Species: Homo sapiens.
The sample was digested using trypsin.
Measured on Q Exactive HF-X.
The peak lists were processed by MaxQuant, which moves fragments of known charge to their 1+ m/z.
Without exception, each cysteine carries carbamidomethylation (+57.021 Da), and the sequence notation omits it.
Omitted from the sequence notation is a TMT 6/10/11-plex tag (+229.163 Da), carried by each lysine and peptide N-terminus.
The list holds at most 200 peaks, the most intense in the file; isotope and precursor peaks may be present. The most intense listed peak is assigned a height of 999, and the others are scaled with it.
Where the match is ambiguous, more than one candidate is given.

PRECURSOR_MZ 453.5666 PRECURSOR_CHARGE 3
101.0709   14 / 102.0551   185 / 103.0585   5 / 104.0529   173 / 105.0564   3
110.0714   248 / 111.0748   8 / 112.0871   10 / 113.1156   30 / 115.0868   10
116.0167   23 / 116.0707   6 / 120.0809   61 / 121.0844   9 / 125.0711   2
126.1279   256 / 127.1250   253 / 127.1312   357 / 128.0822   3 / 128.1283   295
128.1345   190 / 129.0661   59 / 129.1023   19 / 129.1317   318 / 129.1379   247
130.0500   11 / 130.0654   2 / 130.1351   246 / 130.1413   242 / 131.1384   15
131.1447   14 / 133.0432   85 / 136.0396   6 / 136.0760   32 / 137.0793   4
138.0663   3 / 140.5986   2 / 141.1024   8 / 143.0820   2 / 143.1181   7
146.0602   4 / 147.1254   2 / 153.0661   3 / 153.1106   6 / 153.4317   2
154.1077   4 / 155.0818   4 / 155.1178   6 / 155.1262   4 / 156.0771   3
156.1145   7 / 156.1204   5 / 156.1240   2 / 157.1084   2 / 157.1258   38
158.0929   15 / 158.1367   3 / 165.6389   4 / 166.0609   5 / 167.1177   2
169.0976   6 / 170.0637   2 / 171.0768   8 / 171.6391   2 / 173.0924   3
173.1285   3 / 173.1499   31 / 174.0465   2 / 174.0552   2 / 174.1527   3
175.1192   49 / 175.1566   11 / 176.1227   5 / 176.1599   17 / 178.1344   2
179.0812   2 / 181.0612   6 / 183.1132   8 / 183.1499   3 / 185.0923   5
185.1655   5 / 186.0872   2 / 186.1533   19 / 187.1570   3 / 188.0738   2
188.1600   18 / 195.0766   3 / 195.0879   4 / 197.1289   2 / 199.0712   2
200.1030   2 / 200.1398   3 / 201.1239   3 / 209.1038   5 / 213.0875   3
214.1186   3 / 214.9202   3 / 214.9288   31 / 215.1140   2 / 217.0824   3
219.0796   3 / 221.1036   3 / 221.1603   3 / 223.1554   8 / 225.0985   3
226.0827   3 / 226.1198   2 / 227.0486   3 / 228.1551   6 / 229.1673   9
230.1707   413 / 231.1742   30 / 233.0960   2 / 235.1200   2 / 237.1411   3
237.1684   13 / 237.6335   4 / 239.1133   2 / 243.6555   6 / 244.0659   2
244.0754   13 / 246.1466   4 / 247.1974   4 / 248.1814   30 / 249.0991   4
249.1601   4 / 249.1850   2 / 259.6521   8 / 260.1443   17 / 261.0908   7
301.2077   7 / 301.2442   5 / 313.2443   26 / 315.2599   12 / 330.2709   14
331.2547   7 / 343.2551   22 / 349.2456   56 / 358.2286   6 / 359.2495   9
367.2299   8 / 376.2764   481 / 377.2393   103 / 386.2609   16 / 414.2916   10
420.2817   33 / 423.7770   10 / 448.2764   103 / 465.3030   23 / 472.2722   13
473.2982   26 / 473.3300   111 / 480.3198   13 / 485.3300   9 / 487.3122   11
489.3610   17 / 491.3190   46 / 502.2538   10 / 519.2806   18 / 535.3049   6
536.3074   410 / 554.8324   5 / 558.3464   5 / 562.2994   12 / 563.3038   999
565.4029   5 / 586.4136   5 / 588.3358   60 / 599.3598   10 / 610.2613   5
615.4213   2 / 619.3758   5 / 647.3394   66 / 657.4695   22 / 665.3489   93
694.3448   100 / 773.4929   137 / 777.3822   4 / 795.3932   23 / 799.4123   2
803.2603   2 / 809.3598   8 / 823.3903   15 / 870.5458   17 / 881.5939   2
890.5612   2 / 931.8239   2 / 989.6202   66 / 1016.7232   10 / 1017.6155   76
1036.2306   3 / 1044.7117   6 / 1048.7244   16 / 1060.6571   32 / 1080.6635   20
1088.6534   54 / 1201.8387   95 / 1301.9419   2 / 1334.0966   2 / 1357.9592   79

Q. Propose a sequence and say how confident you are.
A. FADMECK
Conf.: near certain
Alternatives: -

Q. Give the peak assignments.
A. 563.30 = b3; 376.28 = y1; 230.17 = intact tag; 536.31 = y2; 127.13 = reporter ion; 129.13 = reporter ion; 128.13 = reporter ion; 126.13 = reporter ion; 127.13 = reporter ion; 129.14 = reporter ion; 130.14 = reporter ion; 130.14 = reporter ion; 128.13 = reporter ion; 102.06 = imm. E; 104.05 = imm. M; 377.24 = b1; 448.28 = b2; 694.34 = b4; 665.35 = y3; 133.04 = imm. C(cam); 647.34 = y3-H2O; 120.08 = imm. F; 349.25 = a1; 420.28 = a2; 231.17 = intact tag iso1; 795.39 = a5; 519.28 = y2-NH3; 260.14 = y2-NH3++; 823.39 = b5; 131.14 = reporter ion; 131.14 = reporter ion; 121.08 = imm. F iso1; 359.25 = y1-NH3; 261.09 = ME internal; 535.30 = a3; 103.06 = imm. E iso1; 105.06 = imm. M iso1; 233.10 = ME-CO internal

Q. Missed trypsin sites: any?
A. There are none.